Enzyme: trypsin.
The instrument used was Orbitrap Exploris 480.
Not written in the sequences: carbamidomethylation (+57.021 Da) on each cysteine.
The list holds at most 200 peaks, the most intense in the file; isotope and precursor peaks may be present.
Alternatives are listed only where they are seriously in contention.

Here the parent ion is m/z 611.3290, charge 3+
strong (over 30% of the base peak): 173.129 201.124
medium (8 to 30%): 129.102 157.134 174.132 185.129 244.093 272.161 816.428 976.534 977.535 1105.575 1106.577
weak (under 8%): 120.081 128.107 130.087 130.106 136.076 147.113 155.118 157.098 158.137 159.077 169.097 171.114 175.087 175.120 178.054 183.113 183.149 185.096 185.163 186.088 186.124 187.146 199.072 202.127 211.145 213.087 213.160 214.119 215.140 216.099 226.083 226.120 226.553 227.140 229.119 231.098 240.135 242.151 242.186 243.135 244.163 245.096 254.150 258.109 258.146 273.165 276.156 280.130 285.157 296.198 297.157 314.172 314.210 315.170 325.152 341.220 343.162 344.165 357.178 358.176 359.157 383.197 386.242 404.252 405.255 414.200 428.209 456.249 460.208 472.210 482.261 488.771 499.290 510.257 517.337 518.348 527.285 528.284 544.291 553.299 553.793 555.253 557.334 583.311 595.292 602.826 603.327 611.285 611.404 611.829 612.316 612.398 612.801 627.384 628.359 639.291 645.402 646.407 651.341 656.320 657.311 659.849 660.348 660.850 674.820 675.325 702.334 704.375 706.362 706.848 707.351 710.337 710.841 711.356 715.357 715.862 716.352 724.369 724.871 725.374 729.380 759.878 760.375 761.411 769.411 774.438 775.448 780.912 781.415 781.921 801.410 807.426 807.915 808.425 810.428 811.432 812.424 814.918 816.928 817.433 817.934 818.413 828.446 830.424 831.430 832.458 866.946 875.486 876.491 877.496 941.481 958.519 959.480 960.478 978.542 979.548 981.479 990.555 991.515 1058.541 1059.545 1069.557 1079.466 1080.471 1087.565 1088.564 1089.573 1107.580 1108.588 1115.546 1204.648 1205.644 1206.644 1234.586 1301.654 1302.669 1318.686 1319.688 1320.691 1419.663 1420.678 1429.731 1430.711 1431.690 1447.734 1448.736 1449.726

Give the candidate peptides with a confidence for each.
SLAIENVETTEQLKEK
Estimated confidence: confident, 99%

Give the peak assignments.
y(1)-18 (129.102); y(1)-17 (130.087); y(1)-18 iso1 (130.106); y(1) (147.113); internal LA-28 (157.134); internal LA-28 iso1 (158.137); a(2) (173.129); a(2) iso1 (174.132); b(2)-18 (183.113); internal LA (185.129); internal NV-28 (186.124); b(2) (201.124); b(2) iso1 (202.127); internal ET-18 (213.087); internal NV (214.119); internal IE-28 (215.140); internal EN-28 (216.099); internal EN-18 (226.083); internal VE (229.119); internal ET (231.098); internal QL (242.151); internal LK (242.186); internal IE (243.135); internal EN (244.093); internal EN iso1 (245.096); b(3)-18 (254.150); internal EQ (258.109); y(2)-18 (258.146); b(3) (272.161); b(3) iso1 (273.165); y(2) (276.156); internal AIE (314.172); internal ENV-18 (325.152); internal ENV (343.162); internal ENV iso1 (344.165); internal IEN (357.178); internal TEQ (359.157); y(3)-18 (386.242); y(3) (404.252); y(3) iso1 (405.255); internal IENV (456.249); internal TTEQ (460.208); y(8)^2 (488.771); internal EQLK (499.290); y(4) (517.337); y(9)-18^2 (544.291); y(10)^2 (602.826); y(10)^2 iso1 (603.327); y(5)-18 (627.384); y(5) (645.402); y(5) iso1 (646.407); y(11)-17^2 (651.341); y(11)^2 (659.849); y(11)^2 iso1 (660.348); y(11)^2 iso2 (660.850); y(12)-18^2 (715.357); y(12)-17^2 (715.862); y(12)^2 (724.369); y(12)^2 iso1 (724.871); y(12)^2 iso2 (725.374); y(6) (774.438); y(6) iso1 (775.448); y(13)^2 (780.912); y(13)^2 iso1 (781.415); y(13)^2 iso2 (781.921); y(14)-18^2 (807.426); y(14)-17^2 (807.915); y(14)^2 (816.428); y(14)^2 iso1 (816.928); y(14)^2 iso2 (817.433); y(14)^2 iso3 (817.934); y(7) (875.486); y(7) iso1 (876.491); y(7) iso2 (877.496); y(8)-18 (958.519); y(8) (976.534); y(8) iso1 (977.535); y(8) iso2 (978.542); y(8) iso3 (979.548); b(10) (1058.541); b(10) iso1 (1059.545); y(9)-18 (1087.565); y(9)-18 iso1 (1088.564); y(9)-18 iso2 (1089.573); y(9) (1105.575); y(9) iso1 (1106.577); y(9) iso2 (1107.580); y(9) iso3 (1108.588); y(10) (1204.648); y(10) iso1 (1205.644); y(10) iso2 (1206.644); y(11)-17 (1301.654); y(11) (1318.686); y(11) iso1 (1319.688); y(11) iso2 (1320.691); y(12)-18 (1429.731); y(12)-17 (1430.711); y(12) (1447.734); y(12) iso1 (1448.736)